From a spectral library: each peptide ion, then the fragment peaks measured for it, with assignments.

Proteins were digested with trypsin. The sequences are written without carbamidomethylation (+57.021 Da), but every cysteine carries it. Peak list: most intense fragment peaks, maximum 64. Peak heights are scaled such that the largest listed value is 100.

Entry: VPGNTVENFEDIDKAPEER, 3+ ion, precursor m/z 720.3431
<pre>
304.155 / 1.4 "y2"
469.236 / 2.1 "b5"
530.251 / 3.3 "y4"
601.290 / 4.8 "y5"
681.642 / 3.1
713.331 / 2.7
729.384 / 2.7 "y6"
780.879 / 1.2
796.855 / 1.9
844.410 / 2.8 "y7"
928.440 / 1.3 "b17^2"
1423.553 / 1.2
1689.792 / 2.6
1791.851 / 2.1 "y15"
1962.899 / 4.8 "y17"
2059.946 / 34.1 "y18"
2070.930 / 1.4
2143.002 / 3.0
2159.013 / 100.0 "prec"
</pre>
Confidence: very strong, 99%

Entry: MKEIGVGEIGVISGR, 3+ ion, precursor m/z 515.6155
<pre>
199.067 / 2.2
236.134 / 2.0
319.169 / 16.5 "y3"
358.179 / 2.3
371.219 / 2.3
373.164 / 2.0
389.182 / 7.0 "b3"
399.223 / 4.0 "EIGV internal"
401.176 / 2.6
416.229 / 2.0
429.245 / 2.5
430.185 / 1.7
432.252 / 51.3 "y4"
438.228 / 2.1
447.203 / 2.0
450.205 / 1.8
455.748 / 1.8
456.232 / 2.8
474.273 / 2.0
478.120 / 2.2
486.754 / 2.3
488.242 / 1.9
493.767 / 1.8
504.280 / 2.5
506.293 / 1.9
509.283 / 2.4
527.314 / 4.3
531.319 / 19.5 "y5"
543.312 / 2.6
545.276 / 3.2
559.276 / 2.9
570.334 / 2.3 "y6-18"
572.318 / 2.8
584.333 / 2.8
588.341 / 100.0 "y6"
588.361 / 3.1
597.258 / 1.8
602.295 / 2.2
602.348 / 2.1
602.394 / 6.8
612.326 / 6.8
630.524 / 1.9
654.393 / 1.9
658.353 / 14.1 "b6"
687.376 / 1.8
689.328 / 2.5
701.425 / 18.0 "y7"
713.393 / 1.9
715.442 / 4.6
717.389 / 2.3
731.327 / 2.2
742.382 / 6.6
745.348 / 1.7
746.343 / 1.8
802.520 / 4.0
816.423 / 9.3 "a8"
825.395 / 2.8
844.394 / 2.6
844.417 / 29.4 "b8"
863.420 / 1.8
869.486 / 2.7
887.493 / 6.4 "y9"
957.499 / 3.3 "b9"
1015.528 / 5.1
</pre>
Confidence: very strong, 99%

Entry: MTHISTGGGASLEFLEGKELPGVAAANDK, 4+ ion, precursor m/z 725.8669
<pre>
220.572 / 6.1
286.137 / 6.4
370.203 / 4.0
371.156 / 4.4
413.211 / 4.6 "y9-17^2"
439.201 / 3.7
443.193 / 3.7
447.215 / 10.2 "y4"
448.214 / 11.0 "b10-18^2"
457.203 / 11.9 "b10^2"
467.256 / 4.2 "PGVAAA internal"
475.237 / 3.7
483.225 / 4.3
483.238 / 4.1 "b4"
518.250 / 22.7 "y5"
557.288 / 6.6
589.288 / 29.8 "y6"
592.294 / 3.8
635.841 / 9.0
643.977 / 7.1
644.335 / 3.8
663.002 / 3.9
670.354 / 8.0 "y7-18"
688.369 / 5.6 "y7"
689.348 / 5.8
690.326 / 4.6
691.859 / 4.1
695.324 / 19.4 "b14^2"
704.888 / 5.5
706.028 / 4.0 "y21^3"
721.040 / 4.9
722.367 / 4.7
742.862 / 4.3 "b15-18^2"
745.375 / 11.2 "y8"
798.473 / 10.4
809.953 / 4.7
842.376 / 17.3 "b9"
842.427 / 100.0 "y9"
843.455 / 6.7
869.440 / 5.7
885.453 / 4.7 "y17-18^2"
913.411 / 5.6 "b10"
948.496 / 4.3
950.993 / 4.1 "y18^2"
971.899 / 4.1
973.469 / 16.1 "b19^2"
982.419 / 14.0
982.437 / 5.2 "b11-18"
985.501 / 3.9 "y19-18^2"
1032.523 / 9.3
1084.565 / 3.8 "y11"
1085.565 / 4.2 "y11 isotope"
1107.053 / 6.6 "b22^2"
1242.564 / 18.0 "b13"
1511.794 / 23.4 "y15"
1597.941 / 7.3
1658.871 / 29.4 "y16"
1788.916 / 19.2
1963.993 / 13.3
2059.009 / 18.5 "b20"
2174.148 / 8.2
2174.260 / 18.3
2179.108 / 33.0
2905.369 / 8.1
</pre>
Confidence: very strong, 99%

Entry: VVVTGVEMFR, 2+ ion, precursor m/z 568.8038
<pre>
227.170 / 5.3
233.090 / 4.6
258.140 / 5.6
288.127 / 2.2
298.210 / 3.7 "b3"
302.186 / 2.9
323.175 / 2.8
343.225 / 6.9
347.188 / 3.1
355.218 / 2.6
371.167 / 2.3
386.241 / 2.2
387.238 / 3.0
388.188 / 2.9
391.157 / 2.5
399.254 / 4.0 "b4"
417.174 / 3.4
420.200 / 2.9 "y7^2"
420.707 / 2.8
430.208 / 3.4
445.197 / 2.2
452.282 / 2.9
453.217 / 7.0 "y3"
456.272 / 7.3 "b5"
458.252 / 2.3
460.259 / 2.5
468.238 / 3.4
470.240 / 3.3
493.246 / 3.1
502.775 / 3.2
507.307 / 2.6
512.242 / 2.2
512.741 / 2.3
544.758 / 4.1
545.298 / 2.2
553.804 / 3.6
557.359 / 3.6
559.323 / 2.3
582.265 / 20.1 "y4"
605.334 / 4.6
606.352 / 3.3
609.339 / 4.5
656.427 / 4.3
681.326 / 15.2
681.349 / 3.8 "y5"
705.410 / 6.3
709.412 / 3.6
721.025 / 3.2
731.850 / 4.5
735.350 / 3.6
738.355 / 65.8 "y6"
767.446 / 3.2
777.451 / 3.7
796.402 / 3.2
839.404 / 100.0 "y7"
921.453 / 6.9 "y8-17"
938.377 / 2.7
938.476 / 74.6 "y8"
938.502 / 4.8
940.461 / 7.8
1037.554 / 13.7 "y9"
1038.532 / 6.1
1136.518 / 8.2
1137.679 / 22.9
</pre>
Confidence: very strong, 99%